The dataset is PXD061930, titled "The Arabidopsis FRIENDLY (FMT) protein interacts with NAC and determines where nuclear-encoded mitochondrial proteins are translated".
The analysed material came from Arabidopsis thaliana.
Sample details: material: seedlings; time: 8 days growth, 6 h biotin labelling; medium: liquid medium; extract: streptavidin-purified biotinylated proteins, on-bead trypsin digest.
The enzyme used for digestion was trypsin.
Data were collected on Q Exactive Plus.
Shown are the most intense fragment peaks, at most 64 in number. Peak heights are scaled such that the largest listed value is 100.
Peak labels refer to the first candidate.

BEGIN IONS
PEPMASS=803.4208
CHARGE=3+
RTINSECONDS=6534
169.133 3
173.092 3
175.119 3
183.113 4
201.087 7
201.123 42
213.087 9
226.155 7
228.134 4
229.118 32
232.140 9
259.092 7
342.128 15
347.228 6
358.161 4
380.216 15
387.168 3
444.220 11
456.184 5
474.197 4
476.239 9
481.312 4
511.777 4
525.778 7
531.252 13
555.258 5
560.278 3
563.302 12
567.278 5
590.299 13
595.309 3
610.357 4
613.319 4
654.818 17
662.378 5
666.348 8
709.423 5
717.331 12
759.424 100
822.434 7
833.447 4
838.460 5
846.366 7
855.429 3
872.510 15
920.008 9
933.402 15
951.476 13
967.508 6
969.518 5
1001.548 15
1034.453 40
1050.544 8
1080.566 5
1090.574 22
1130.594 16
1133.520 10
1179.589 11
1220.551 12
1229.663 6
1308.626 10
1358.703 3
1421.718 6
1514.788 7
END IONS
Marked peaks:
mz,ion
759.424,y7+
201.123,a2+
229.118,b2+
1090.574,y20++
1130.594,y10+
380.216,y7++
1001.548,y9+
872.510,y8+
342.128,int(EPD)
590.299,b11++
951.476,b9+
563.302,y5+
1179.589,b11+
920.008,y17++
213.087,int(PD)
476.239,b9++
666.348,int(PDEPKV)
1050.544,b10+
226.155,int(PK)
525.778,b10++
1514.788,y14+
259.092,int(EE)
347.228,y3+
1229.663,y11+
662.378,y6+
567.278,int(PDEPK)
610.357,int(PKVGVE)
358.161,int(EVE)
613.319,int(PVSESL)
481.312,int(PKVGV)
1358.703,y12+
Rank 1: VEPDEPKVGVEVEELPVSESLK
Probability correct: 99%
Lower-ranked matches: nothing close
Calculated mass: 2407.2370 Da
Precursor mass error: +1.5 ppm
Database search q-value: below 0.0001
Probably co-isolated: AEWSVTSEWSPDGR (2+), giving y1+ 175.119, b2+ 201.087, y2+ 232.140, b3+ 387.168, y4+ 444.220, b4+ 474.197, y5+ 531.252, y6+ 717.331, y8+ 933.402, y9+ 1034.453, y10+ 1133.520, y11+ 1220.551